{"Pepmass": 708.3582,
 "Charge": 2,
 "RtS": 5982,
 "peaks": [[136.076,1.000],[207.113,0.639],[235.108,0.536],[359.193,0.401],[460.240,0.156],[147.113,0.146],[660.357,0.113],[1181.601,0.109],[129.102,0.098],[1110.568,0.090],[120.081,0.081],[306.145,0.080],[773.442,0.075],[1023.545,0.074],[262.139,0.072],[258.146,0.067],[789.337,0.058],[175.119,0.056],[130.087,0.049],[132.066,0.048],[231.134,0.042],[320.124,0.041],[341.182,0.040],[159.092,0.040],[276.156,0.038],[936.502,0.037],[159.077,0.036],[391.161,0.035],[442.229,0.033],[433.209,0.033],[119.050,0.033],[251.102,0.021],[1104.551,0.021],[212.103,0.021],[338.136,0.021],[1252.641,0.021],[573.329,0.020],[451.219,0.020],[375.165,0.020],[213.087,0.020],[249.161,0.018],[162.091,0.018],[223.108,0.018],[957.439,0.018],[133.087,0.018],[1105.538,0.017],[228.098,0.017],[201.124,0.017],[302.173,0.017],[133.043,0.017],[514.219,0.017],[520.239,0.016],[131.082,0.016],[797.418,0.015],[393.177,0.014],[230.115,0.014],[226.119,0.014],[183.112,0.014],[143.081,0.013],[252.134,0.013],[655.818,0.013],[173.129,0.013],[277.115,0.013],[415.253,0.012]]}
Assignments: 147.113 = y(1) +K, 262.139 = y(2) +D, 359.193 = y(3) +P, 460.240 = y(4) +T, 573.329 = y(5) +L, 660.357 = y(6) +S, 773.442 = y(7) +L, 936.502 = y(8) +Y, 1023.545 = y(9) +S, 1110.568 = y(10) +S, 1181.601 = y(11) +A, 1252.641 = y(12) +A, 235.108 = b(2) +YA, 306.145 = b(3) +A, 393.177 = b(4) +S, 129.102 = y(1)-H2O, 130.087 = y(1)-NH3, 341.182 = y(3)-H2O, 442.229 = y(4)-H2O, 375.165 = b(4)-H2O, 207.113 = a(2), 131.082 = internal AS-CO, 143.081 = internal AA, 159.077 = internal AS, 173.129 = internal LS-CO, 183.112 = internal LS-H2O, 201.124 = internal LS, 212.103 = internal AAS-H2O, 213.087 = internal PD, 223.108 = internal SY-CO, 230.115 = internal AAS, 251.102 = internal SY, 302.173 = internal SLT, 320.124 = internal SSY-H2O, 338.136 = internal SSY, 415.253 = internal LSLT, 451.219 = internal SSYL, 136.076 = Y immonium
Candidate sequences:
#1 YAASSYLSLTPDK 0.99
Chemical formula: C64H98N14O22
Calculated mass: 1414.6980 Da
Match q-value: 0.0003
Neutral mass: 1414.702 Da
Stretches of unproven order: none

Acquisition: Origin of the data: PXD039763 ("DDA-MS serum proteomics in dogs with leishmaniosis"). The sample derives from Canis lupus familiaris. Enzymatic digestion was performed using trypsin. Instrument: Q Exactive.